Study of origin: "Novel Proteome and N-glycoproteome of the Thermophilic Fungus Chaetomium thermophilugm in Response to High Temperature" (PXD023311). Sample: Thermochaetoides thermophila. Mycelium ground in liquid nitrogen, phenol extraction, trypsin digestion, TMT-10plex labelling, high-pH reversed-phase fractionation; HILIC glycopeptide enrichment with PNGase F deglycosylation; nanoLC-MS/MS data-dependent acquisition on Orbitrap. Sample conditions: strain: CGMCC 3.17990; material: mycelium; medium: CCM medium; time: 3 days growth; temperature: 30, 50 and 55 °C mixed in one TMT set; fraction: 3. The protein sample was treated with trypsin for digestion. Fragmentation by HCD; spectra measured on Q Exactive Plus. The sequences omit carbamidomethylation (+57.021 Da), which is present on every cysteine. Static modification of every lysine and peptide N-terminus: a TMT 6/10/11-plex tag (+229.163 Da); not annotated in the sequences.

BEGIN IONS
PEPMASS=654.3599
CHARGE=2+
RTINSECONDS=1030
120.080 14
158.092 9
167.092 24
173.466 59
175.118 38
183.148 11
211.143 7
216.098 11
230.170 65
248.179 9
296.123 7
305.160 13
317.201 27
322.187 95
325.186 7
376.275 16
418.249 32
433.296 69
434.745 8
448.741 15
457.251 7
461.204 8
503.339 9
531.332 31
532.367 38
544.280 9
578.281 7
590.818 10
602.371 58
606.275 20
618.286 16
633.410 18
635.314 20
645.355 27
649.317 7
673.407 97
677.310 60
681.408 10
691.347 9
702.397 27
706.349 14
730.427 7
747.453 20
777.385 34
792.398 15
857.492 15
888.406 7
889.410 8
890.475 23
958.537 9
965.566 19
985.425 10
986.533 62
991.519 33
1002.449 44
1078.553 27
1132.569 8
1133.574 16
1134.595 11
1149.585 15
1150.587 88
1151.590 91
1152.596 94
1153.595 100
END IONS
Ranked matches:
1. STIAAPSEFR, 99%
Modifications: only the fixed ones
Monoisotopic mass: 1306.7084 Da
Error: -2.4 ppm
Matched intensity: 42%
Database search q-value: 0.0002
From protein: Bud site selection protein (CTHT_0035890, G0S724)
Location: 307-316
Residues whose order the peaks leave open: P6-S7
Annotation:
  175.118 y1 +R
  322.187 y2 +F
  635.314 y5 +PSE
  706.349 y6 +A
  777.385 y7 +A
  890.475 y8 +I
  991.519 y9 +T
  317.201 b1 +S
  418.249 b2 +T
  531.332 b3 +I
  602.371 b4 +A
  673.407 b5 +A
  857.492 b7 +PS
  986.533 b8 +E
  158.092 y1-NH3
  305.160 y2-NH3
  618.286 y5-NH3
  503.339 a3
  958.537 a8
  645.355 prec-H2O 2+
  461.204 int PSEF
  120.080 Imm-F
  230.170 cleaved tag